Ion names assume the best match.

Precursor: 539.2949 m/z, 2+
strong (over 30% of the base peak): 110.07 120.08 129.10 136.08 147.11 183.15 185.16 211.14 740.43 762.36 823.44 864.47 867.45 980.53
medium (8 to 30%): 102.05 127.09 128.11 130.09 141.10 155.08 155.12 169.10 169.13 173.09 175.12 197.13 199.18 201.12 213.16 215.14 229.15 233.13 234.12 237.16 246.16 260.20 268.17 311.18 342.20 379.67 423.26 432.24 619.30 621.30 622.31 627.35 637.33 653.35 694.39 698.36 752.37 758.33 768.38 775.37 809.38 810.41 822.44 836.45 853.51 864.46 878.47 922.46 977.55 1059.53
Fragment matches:
147.11: y1 +K
260.20: y2 +L
423.26: y3 +Y
653.35: y5 +TE
768.38: y6 +D
867.45: y7 +V
980.53: y8 +I
211.14: b2 +PI
129.10: y1-H2O
130.09: y1-NH3
183.15: a2
102.05: imm(E)
136.08: imm(Y)
Peptide matches:
  PIVDTEYLK (99%)
PTMs: none | Elemental formula: C50H80N10O16 | Theoretical neutral mass: 1076.5754 Da | Precursor neutral mass: 1076.575 Da

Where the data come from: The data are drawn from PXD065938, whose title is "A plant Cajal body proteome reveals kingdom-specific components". The origin of the sample is Nicotiana benthamiana. Recorded for this sample: material: leaf nuclear fractions and isolated Cajal bodies; extract: fluorescence-activated sorted nuclei and particles, crosslink reversed; method: label-free, Orbitrap Exploris 480, top20 HCD; pooled peak list. The digest was prepared with trypsin. These are deconvoluted peaks, so an ion of higher charge, the precursor included, can appear at its 1+ m/z.